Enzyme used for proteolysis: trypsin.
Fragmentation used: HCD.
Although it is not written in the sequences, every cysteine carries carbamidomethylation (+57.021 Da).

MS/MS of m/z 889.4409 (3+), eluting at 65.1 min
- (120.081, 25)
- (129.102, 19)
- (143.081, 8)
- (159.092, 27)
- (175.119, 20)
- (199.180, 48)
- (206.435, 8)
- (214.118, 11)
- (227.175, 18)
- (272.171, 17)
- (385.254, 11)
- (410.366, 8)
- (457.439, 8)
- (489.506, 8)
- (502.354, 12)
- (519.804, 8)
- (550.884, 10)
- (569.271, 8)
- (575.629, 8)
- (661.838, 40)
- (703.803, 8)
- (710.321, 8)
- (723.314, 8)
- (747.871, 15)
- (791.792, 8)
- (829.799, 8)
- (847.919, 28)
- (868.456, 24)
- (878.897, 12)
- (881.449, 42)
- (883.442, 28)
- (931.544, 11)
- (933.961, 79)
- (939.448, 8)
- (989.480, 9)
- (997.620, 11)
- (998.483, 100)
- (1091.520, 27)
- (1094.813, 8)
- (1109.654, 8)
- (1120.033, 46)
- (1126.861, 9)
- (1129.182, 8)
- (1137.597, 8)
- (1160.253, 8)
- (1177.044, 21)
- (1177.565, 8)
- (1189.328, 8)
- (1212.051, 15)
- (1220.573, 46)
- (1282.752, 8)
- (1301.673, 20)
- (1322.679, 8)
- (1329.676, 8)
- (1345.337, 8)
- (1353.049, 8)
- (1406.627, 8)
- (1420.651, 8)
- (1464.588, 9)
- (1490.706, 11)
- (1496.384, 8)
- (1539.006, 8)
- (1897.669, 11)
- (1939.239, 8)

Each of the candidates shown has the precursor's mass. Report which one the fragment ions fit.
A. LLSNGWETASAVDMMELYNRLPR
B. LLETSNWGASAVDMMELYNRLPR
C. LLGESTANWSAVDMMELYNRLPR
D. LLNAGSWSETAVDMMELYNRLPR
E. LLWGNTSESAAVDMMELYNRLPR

It is A, LLSNGWETASAVDMMELYNRLPR.

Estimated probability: 99%
Peak labels: 159.092 -> W immonium; 175.119 -> y1; 199.180 -> a2; 227.175 -> b2; 272.171 -> y2; 385.254 -> y3; 661.838 -> y10^2; 847.919 -> y14^2; 883.442 -> y15^2; 931.544 -> y7; 933.961 -> y16^2; 989.480 -> y17-H2O^2; 998.483 -> y17^2; 1091.520 -> y18^2; 1120.033 -> y19^2; 1177.044 -> y20^2; 1212.051 -> y21-NH3^2; 1220.573 -> y21^2; 1322.679 -> y10